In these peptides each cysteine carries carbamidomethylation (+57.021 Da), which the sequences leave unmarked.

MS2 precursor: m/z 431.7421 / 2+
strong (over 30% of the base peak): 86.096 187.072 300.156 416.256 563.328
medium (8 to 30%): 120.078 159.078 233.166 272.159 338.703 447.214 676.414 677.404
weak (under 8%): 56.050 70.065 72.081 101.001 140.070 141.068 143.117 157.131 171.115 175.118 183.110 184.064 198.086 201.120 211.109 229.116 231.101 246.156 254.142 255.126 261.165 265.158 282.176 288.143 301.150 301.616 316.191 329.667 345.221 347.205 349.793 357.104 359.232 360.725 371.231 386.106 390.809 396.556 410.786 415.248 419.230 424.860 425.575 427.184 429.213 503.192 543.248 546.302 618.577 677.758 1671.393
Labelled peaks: [(86.096, "L/I immonium"), (563.328, "y5"), (416.256, "y4"), (187.072, "b2"), (300.156, "b3"), (159.078, "a2"), (676.414, "y6"), (272.159, "a3"), (120.078, "F immonium"), (246.156, "y2"), (175.118, "y1"), (546.302, "y5-NH3"), (429.213, "b4-H2O")]
Peptide: DALFGLAR (0.95)
Elemental formula: C39H63N11O11; Calculated mass: 861.4709 Da; Mass error: -1.4 ppm; Explained intensity: 67%; Backbone bonds with an ion: 5 of 7; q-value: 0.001; Source protein: SDR family oxidoreductase (yusZ4, I3R2E7); Protein positions: 271-278; Organism: Haloferax mediterranei

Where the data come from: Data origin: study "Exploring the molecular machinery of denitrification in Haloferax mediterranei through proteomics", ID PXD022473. The sample analysed here came from Haloferax mediterranei ATCC 33500. Experimental condition: strain: R-4 (ATCC 33500); material: membrane fraction (detergent micelles); genotype: wild type; treatment: anaerobic with 50 mM nitrate (denitrifying); time: 6 days anaerobic incubation; medium: 20% salt water with 0.5% yeast extract; extract: Triton X-100 solubilised membrane proteins; method: reversed-phase peptide LC, positive ESI QTOF, Auto MS/MS. The enzyme used for digestion was trypsin. Fragmented by CID.